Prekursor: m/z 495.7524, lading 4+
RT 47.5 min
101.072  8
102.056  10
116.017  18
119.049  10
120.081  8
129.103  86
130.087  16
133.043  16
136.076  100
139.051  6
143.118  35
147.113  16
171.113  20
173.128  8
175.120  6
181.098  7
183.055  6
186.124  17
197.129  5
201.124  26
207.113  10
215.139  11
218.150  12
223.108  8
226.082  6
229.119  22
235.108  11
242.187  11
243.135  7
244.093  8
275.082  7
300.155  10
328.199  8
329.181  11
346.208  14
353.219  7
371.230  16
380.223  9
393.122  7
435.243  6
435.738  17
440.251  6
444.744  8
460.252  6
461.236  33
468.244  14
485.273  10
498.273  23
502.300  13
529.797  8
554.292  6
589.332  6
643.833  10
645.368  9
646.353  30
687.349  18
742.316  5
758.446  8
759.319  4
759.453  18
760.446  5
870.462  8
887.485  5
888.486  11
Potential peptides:
1. KLENC(cam)NYAVELGKN(deam)QAK | 95%
PTMs: carbamidomethylation on C5 and deamidation on N14
Molecular formula: C84H138N24O29S
Calculated mass: 1978.9782 Da
Mass error: +1.1 ppm
Protein: Plastin-2 (LCP1, P13796)
Position in protein: 456-472
Species: Homo sapiens
Ions assigned: 101.072 [imm. Q]; 102.056 [imm. E]; 129.103 [y1-H2O]; 130.087 [y1-NH3]; 133.043 [imm. C(cam)]; 136.076 [imm. Y]; 143.118 [int(AV-CO)]; 147.113 [y1]; 171.113 [int(AV)]; 186.124 [int(GK)]; 201.124 [y2-NH3]; 207.113 [int(YA-CO)]; 215.139 [int(LE-CO)]; 218.150 [y2]; 226.082 [int(EN-H2O)]; 229.119 [int(VE)]; 235.108 [int(YA)]; 242.187 [b2]; 243.135 [int(LE)]; 244.093 [int(EN)]; 275.082 [int(NC(cam))]; 300.155 [int(AVE)]; 328.199 [y3-H2O]; 329.181 [y3-NH3]; 346.208 [y3]; 353.219 [b3-H2O]; 371.230 [b3]; 380.223 [y7++]; 435.738 [y8-H2O++]; 444.744 [y8++]; 461.236 [y4]; 468.244 [b4-NH3]; 485.273 [b4]; 529.797 [y10++]; 589.332 [y5]; 646.353 [y6]; 742.316 [b6-NH3]; 870.462 [y8-H2O]; 888.486 [y8]

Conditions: Biological source: Homo sapiens. Sample conditions: material: peripheral blood mononuclear cells; treatment: inflammatory stimulation; extract: cytoplasmic protein fraction; method: Q Exactive, shotgun LC-MS/MS. Digest: trypsin. Fragmentation mode: HCD.